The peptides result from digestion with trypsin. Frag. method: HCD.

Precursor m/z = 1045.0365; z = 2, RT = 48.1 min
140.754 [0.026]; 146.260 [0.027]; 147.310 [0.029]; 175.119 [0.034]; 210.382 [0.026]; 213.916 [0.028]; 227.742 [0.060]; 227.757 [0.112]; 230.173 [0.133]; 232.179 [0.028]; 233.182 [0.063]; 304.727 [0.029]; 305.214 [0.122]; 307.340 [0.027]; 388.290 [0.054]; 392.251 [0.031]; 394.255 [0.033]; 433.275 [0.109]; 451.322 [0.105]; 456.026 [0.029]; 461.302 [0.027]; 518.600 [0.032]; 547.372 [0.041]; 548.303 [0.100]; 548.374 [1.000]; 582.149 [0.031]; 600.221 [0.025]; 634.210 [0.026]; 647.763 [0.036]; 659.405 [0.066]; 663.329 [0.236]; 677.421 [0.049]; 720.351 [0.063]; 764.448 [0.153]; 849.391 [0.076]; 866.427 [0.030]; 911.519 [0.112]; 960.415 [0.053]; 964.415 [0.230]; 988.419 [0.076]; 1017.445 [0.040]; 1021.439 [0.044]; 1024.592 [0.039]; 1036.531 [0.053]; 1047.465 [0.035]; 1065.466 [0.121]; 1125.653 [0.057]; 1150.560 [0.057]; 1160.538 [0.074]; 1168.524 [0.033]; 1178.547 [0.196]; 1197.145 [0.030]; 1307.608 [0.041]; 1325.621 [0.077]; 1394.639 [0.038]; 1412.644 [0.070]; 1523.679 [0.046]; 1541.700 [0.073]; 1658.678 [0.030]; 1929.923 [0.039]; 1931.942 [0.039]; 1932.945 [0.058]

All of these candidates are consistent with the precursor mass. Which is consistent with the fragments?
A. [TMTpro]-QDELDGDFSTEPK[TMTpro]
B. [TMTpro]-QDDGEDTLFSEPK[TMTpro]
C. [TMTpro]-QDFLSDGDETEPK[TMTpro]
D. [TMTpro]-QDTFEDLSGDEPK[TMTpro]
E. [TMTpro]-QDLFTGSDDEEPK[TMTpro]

Which one? B, [TMTpro]-QDDGEDTLFSEPK[TMTpro].

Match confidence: high
Fragment annotation: 548.374 is y2, 663.329 is b3, 964.415 is b6, 1178.547 is b8, 764.448 is y4, 305.214 is whole tag, 1065.466 is b7, 911.519 is y5, 433.275 is b1, 451.322 is y1, 548.303 is b2, 1325.621 is b9, 849.391 is b5, 1160.538 is b8-H2O, 1541.700 is b11, 1412.644 is b10, 659.405 is y3-H2O, 720.351 is b4, 1150.560 is a8, 1125.653 is y7, 1036.531 is prec-NH3²⁺, 677.421 is y3, 1523.679 is b11-H2O, 1307.608 is b9-H2O, 1024.592 is y6, 1394.639 is b10-H2O, 1047.465 is b7-H2O